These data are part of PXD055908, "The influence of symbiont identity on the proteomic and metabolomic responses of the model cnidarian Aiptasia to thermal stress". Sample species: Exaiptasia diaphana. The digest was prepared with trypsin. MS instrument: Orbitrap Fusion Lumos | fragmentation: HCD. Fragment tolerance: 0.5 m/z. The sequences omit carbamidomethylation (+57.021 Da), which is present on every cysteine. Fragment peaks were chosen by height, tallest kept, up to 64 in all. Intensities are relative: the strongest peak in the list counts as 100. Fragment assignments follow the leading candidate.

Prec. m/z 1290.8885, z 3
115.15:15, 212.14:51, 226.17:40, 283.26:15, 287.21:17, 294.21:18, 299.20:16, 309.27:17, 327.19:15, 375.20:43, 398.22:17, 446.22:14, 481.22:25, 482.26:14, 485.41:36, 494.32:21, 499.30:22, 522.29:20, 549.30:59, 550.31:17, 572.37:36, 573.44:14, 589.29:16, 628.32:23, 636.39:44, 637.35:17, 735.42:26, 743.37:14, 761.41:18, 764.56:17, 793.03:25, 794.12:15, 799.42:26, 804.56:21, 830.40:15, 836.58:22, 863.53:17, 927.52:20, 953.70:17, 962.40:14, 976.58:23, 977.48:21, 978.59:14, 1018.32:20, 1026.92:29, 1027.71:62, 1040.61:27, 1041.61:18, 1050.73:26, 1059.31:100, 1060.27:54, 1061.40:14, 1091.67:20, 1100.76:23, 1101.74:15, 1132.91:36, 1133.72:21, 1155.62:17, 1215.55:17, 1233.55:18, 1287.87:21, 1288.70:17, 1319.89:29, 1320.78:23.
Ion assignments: 1059.31 [y19++]; 549.30 [y5+]; 636.39 [y6+]; 1132.91 [y20++]; 1026.92 [b19++]; 1319.89 [y23++]; 1040.61 [y9+]; 799.42 [y7+]; 793.03 [y14++]; 481.22 [b5-H2O+]; 976.58 [b9+]; 1100.76 [b20++]; 628.32 [b6-H2O+]; 836.58 [y15++]; 499.30 [b5+]; 927.52 [y8+]; 1091.67 [b20-H2O++]; 294.21 [y2+]; 761.41 [b7+]; 1233.55 [b12+]; 1041.61 [y9+ isotope]; 550.31 [y5+ isotope]; 1215.55 [b12-H2O+]; 1155.62 [y10+]; 953.70 [y17++]; 764.56 [y13++]; 398.22 [b4+]; 637.35 [y6+ isotope]; 830.40 [b8-H2O+]; 743.37 [b7-H2O+]
Sequence: DGPQTFDSQEGAPNYFPNSFSGPCDDLKYSPSAM[Oxidation]K
Est. probability: 99%
PTMs: oxidation on M34
Matched intensity: 49%
Bonds covered: 19 of 34
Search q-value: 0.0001
From protein: Catalase (A0A913WTG8)
Taxon: Exaiptasia diaphana
Measured neutral mass: 3869.644 Da